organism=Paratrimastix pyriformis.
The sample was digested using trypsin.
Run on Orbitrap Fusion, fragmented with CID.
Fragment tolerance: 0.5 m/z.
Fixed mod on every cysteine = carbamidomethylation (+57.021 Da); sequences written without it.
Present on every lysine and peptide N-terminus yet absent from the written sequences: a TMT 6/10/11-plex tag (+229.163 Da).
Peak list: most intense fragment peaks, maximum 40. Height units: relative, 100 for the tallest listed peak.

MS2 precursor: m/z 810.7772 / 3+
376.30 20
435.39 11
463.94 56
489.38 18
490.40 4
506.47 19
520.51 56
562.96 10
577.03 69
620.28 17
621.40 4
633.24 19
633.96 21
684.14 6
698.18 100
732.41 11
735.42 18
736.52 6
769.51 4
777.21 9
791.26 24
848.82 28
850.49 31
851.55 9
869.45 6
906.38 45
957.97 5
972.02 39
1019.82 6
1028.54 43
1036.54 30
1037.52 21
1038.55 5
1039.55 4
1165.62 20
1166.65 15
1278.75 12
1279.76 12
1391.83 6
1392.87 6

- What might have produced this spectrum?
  {"YPIEHGIILEWDDMLK": "99%"}

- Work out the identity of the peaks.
    376.30 y1
  435.39 b5 2+
  463.94 b6 2+
  489.38 y2
  520.51 b7 2+
  577.03 b8 2+
  620.28 y3
  621.40 y3 isotope
  633.24 b9 2+
  698.18 b10 2+
  732.41 b4
  735.42 y4
  736.52 y4 isotope
  791.26 b11 2+
  848.82 b12 2+
  850.49 y5
  851.55 y5 isotope
  869.45 b5
  906.38 b13 2+
  1019.82 y15 2+
  1036.54 y6
  1037.52 y6 isotope
  1165.62 y7
  1166.65 y7 isotope
  1278.75 y8
  1279.76 y8 isotope
  1391.83 y9
  1392.87 y9 isotope